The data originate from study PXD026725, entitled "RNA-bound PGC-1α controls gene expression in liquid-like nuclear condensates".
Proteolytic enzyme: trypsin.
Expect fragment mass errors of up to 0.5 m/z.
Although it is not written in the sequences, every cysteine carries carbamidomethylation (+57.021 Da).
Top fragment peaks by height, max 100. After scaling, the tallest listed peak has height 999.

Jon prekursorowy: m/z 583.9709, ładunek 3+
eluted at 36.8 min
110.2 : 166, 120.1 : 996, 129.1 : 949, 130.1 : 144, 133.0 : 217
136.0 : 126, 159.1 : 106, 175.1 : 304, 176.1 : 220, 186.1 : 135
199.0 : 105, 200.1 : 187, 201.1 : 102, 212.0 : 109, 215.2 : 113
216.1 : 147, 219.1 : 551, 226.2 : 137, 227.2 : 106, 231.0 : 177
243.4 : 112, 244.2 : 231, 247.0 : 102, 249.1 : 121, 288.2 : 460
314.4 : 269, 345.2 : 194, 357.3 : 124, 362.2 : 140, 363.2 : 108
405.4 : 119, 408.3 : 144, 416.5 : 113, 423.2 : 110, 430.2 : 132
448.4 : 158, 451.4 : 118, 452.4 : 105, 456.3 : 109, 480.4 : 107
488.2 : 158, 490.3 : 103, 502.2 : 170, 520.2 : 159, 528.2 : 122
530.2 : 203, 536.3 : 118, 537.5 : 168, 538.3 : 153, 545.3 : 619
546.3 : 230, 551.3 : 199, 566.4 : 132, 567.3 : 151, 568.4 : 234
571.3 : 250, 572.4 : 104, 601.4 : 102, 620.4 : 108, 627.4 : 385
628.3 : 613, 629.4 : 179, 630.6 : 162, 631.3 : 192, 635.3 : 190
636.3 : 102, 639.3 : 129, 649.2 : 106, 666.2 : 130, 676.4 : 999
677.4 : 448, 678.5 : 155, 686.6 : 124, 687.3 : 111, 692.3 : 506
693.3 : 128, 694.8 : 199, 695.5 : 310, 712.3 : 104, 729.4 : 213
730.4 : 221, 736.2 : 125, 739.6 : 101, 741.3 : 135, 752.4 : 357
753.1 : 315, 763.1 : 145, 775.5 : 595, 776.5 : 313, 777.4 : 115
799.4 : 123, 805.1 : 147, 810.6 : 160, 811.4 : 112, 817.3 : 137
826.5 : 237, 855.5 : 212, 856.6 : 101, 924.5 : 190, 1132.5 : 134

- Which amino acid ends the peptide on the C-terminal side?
  R, that is, arginine.

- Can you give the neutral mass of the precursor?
  Mass (neutral) 1748.891 Da, computed as (m/z − 1.00728) × 3.

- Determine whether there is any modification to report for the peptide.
  Modifications to report: none.

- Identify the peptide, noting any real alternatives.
  VFDKEGNGKVMGAELR (confidence 0.99)

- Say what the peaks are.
  - F immonium, 120.1
- y1, 175.1
- a2, 219.1
- y2, 288.2
- b3, 362.2
- y4 or b9++, 488.2
- b4, 490.3
- y5, 545.3
- y5 13C, 546.3
- y11++, 566.4
- b5-H2O, 601.4
- y6 or b6, 676.4
- y13++, 694.8
- y14++, 752.4
- y7, 775.5
- y7 13C, 776.5

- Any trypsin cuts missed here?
  Count: 2. Location: after K4 and K9.

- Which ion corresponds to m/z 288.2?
  m/z 288.2 is y2: the last 2 residues (LR), charge 1+.

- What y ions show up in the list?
  y1, y2, y5, y7, y11, y13 and y14.